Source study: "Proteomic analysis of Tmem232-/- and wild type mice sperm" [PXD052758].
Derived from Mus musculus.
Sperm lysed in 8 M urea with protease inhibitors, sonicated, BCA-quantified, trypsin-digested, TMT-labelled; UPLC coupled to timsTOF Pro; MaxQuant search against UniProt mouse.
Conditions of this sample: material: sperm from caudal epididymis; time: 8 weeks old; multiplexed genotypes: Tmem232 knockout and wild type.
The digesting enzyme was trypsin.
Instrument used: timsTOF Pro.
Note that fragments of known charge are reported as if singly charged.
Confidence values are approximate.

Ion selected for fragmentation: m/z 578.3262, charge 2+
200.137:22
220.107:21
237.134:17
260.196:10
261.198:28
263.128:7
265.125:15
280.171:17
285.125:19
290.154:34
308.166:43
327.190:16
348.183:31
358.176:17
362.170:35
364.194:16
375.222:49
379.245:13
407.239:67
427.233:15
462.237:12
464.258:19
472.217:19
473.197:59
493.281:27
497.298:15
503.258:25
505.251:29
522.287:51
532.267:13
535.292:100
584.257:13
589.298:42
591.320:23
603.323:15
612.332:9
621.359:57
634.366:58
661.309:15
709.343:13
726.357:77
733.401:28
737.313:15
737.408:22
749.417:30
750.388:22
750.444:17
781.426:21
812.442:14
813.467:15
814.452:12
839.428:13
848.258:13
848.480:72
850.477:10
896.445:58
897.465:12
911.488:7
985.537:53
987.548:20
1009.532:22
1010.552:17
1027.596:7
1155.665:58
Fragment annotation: internal-VH 237.13, y2 260.20, a3 280.17, b3-H2O 290.15, b3 308.17, internal-VFD 362.17, y3 375.22, a4 379.25, b4 407.24, internal-VHVQ 464.26, y8++ 493.28, y4-NH3 505.25, y4 522.29, b5 535.29, y5 621.36, b6 634.37, y6 749.42, b7 781.43, y7 848.48, b8 896.45, y8 985.54, b9 1009.53
Match: AVHVQVFDLK
Confidence in the match: very high
Alternative assignments: -
Modifications: none
Mass error: -6.0 ppm
Intensity explained: 51%
Bond coverage: 8 of 9
Precursor neutral mass: 1154.638 Da